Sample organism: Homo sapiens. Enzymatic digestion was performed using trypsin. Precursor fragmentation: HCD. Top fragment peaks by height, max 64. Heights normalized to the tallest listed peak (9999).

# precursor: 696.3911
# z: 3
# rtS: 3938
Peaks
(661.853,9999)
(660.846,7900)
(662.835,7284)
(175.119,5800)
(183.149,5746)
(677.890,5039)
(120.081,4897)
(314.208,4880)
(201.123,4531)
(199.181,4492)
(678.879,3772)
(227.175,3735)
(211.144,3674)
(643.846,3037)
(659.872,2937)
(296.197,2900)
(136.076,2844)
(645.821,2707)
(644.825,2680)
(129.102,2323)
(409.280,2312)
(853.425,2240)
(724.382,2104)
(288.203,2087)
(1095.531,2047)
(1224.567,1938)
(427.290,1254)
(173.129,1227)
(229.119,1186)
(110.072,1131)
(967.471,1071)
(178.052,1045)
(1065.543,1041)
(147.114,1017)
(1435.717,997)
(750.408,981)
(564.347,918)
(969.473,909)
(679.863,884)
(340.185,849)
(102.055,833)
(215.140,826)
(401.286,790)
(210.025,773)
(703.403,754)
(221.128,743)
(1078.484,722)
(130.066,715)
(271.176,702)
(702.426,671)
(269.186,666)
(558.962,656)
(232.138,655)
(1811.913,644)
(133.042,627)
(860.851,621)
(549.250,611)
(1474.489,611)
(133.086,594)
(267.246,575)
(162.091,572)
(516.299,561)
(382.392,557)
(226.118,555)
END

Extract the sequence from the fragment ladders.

A neutral mass of 2086.151 Da follows from the precursor at m/z 696.3911 with charge 3+.

The y series is read from the C-terminus and starts from water plus a proton (19.018):
y1 175.119: +156.101 = R
y2 288.203: +113.084 = L/I
y3 401.286: +113.083 = L/I
y4 564.347: +163.061 = Y
y5 724.382: +160.035 = C(+57.02)
y6 853.425: +129.043 = E
y7 967.471: +114.046 = N
y8 1095.531: +128.060 = Q
y9 1224.567: +129.036 = E
Difference between MH+ and the last y ion: 862.59 = residues not identified by this step

b fragments, read from the N-terminus, starting with one proton (1.007):
b2 227.175: +226.168 = possibly L/I + L/I
b3 314.208: +87.033 = S
b4 427.290: +113.082 = L/I

b 427.290 plus y 1224.567 differs from the neutral mass plus two protons by 436.31 = residues not identified by this step

What the steps support is <226.168>SL<436.31>EQNEC[+57.0215]YLLR; they leave the rest open. L is written for L/I.

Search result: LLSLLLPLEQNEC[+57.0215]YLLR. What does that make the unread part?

Gap 226.168 -> LL (226.168)
Gap 436.31 -> LLPL (436.305)
Total: 2086.150 Da calculated, 2086.151 Da from the precursor.

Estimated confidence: 99%
What each peak is:
ion	m/z
immonium E	102.055
immonium C(cam)	133.042
immonium Y	136.076
y_1	175.119
a_2	199.181
b_2	227.175
y_2-NH3	271.176
y_2	288.203
b_3-H2O	296.197
b_3	314.208
internal PLE	340.185
y_3	401.286
b_4-H2O	409.280
b_4	427.290
y_4	564.347
y_5	724.382
y_6	853.425
y_7	967.471
y_8-NH3	1078.484
y_8	1095.531
y_9	1224.567